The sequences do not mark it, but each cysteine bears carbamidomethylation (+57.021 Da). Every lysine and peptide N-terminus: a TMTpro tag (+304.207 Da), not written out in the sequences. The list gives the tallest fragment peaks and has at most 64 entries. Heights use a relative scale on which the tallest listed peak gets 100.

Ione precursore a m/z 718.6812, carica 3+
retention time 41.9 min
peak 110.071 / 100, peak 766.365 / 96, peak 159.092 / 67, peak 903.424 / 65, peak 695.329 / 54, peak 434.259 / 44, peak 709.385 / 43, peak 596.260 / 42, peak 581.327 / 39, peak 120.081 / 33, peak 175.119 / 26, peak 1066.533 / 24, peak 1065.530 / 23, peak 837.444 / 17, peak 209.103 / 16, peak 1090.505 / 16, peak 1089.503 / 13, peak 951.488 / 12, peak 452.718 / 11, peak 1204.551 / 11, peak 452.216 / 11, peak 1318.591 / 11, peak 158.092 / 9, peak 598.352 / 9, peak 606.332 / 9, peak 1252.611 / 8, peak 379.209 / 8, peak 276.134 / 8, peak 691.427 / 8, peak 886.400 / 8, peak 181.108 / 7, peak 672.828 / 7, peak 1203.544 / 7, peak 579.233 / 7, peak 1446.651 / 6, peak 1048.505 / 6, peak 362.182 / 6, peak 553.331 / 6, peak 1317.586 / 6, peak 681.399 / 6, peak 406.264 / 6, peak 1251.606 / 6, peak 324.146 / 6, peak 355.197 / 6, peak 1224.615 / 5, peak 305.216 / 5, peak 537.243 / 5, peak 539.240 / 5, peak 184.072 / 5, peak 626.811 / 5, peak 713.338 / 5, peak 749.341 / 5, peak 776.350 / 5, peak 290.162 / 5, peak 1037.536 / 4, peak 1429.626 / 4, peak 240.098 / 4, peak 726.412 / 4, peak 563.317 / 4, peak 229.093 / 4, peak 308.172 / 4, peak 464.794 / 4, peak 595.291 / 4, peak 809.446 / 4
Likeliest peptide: EFQQNNWHAVGCGFR (firm)
Modified residues: only the fixed ones
Chemical formula: C89[13C]7H137N27[15N]2O26S
Precursor error: +1.5 ppm
Backbone bonds with an ion: 13 of 14
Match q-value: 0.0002
From protein: Methionine adenosyltransferase 2 subunit beta (MAT2B, Q9NZL9)
Location: 47-61
Protein's organism: Homo sapiens
Measured neutral mass: 2153.022 Da
Stretches of unproven order: G13-F14
Identified fragments: 175.12: y1 | 379.21: y3 | 539.24: y4 | 596.26: y5 | 695.33: y6 | 766.37: y7 | 903.42: y8 | 452.22: y8(2+) | 1089.50: y9 | 1203.54: y10 | 1317.59: y11 | 434.26: b1 | 581.33: b2 | 709.39: b3 | 837.44: b4 | 951.49: b5 | 1065.53: b6 | 1251.61: b7 | 158.09: y1-NH3 | 362.18: y3-NH3 | 579.23: y5-NH3 | 749.34: y7-NH3 | 886.40: y8-NH3 | 563.32: b2-H2O | 1048.51: b6-NH3 | 406.26: a1 | 553.33: a2 | 809.45: a4 | 1037.54: a6 | 181.11: internal HA-CO | 209.10: internal HA | 229.09: internal NN | 276.13: internal FQ | 308.17: internal HAV | 324.15: internal WH | 110.07: H immonium | 120.08: F immonium | 159.09: W immonium | 305.22: cleaved tag | 452.72: y8(2+) isotope | 1066.53: b6 isotope | 1090.51: y9 isotope | 1252.61: b7 isotope

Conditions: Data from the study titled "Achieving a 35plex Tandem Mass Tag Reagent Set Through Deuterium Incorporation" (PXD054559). organism=Homo sapiens. Sample conditions: material: cells. Digestion was done with trypsin. Fragmented by HCD.